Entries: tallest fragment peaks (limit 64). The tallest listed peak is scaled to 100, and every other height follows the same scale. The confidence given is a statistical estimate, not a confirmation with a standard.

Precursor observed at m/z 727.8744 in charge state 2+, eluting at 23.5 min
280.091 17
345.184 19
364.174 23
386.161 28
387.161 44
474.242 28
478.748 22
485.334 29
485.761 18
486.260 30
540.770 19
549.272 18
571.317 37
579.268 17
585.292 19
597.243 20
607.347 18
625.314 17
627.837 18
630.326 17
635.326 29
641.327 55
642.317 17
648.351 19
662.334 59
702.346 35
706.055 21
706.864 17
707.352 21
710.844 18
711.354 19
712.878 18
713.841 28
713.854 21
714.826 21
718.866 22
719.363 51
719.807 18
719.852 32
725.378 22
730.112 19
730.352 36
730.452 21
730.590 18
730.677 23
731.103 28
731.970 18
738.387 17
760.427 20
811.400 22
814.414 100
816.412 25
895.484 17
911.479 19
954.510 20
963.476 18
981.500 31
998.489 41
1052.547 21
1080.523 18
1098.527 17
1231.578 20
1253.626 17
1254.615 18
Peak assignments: y_4+ = 474.242 | y_6+ +VG = 630.326 | y_8+ +PS = 814.414 | y_9++ +R = 485.761 | y_12++ +EAV = 635.326 | b_4+ = 386.161 | b_6+ +VR = 641.327 | b_7+ +P = 738.387 | b_10+ +SVG = 981.500 | y_10-NH3+ = 1052.547 | b_10-H2O+ = 963.476 | parent-H2O++ = 718.866 | parent-NH3++ = 719.363
Putative IDs:
#1 GQEAVRPSVGPMAR	0.65
Observed mass: 1453.734 Da

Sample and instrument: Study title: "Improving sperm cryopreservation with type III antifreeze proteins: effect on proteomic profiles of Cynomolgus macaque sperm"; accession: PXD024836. Conditions of this sample: organism: Macaca fascicularis; material: sperm. Proteolysis: trypsin. The spectra were recorded on timsTOF Pro.